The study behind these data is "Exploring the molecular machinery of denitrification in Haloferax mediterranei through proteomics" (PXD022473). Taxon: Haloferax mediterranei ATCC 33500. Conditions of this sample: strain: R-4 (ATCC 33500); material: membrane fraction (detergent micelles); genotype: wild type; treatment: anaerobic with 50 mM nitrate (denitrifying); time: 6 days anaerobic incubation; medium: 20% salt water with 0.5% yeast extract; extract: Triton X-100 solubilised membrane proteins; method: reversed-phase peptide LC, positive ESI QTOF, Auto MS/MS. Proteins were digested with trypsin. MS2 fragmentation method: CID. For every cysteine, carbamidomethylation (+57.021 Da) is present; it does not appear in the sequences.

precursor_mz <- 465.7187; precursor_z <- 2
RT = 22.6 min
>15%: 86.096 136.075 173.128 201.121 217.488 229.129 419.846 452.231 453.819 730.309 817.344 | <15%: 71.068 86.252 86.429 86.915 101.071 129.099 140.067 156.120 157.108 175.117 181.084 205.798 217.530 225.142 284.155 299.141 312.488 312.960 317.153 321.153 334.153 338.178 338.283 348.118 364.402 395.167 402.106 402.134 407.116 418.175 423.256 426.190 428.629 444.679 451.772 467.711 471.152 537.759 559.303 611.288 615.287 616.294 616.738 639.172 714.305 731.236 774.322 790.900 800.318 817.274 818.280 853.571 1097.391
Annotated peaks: {"y1 +R": 175.117, "y2 +Y": 338.178, "y3 +N": 452.231, "y4 +Y": 615.287, "y5 +D": 730.309, "y6 +S": 817.344, "b2 +LS": 201.121, "y1-H2O": 157.108, "y2-NH3": 321.153, "y6-NH3": 800.318, "a2": 173.128, "L/I immonium": 86.096, "Y immonium": 136.075}
What it could be: {"LSDYNYR": 0.99}
Elemental formula: C41H59N11O14; Matched intensity: 49%; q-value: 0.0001; Organism: Haloferax mediterranei; Residues the ladder does not order: none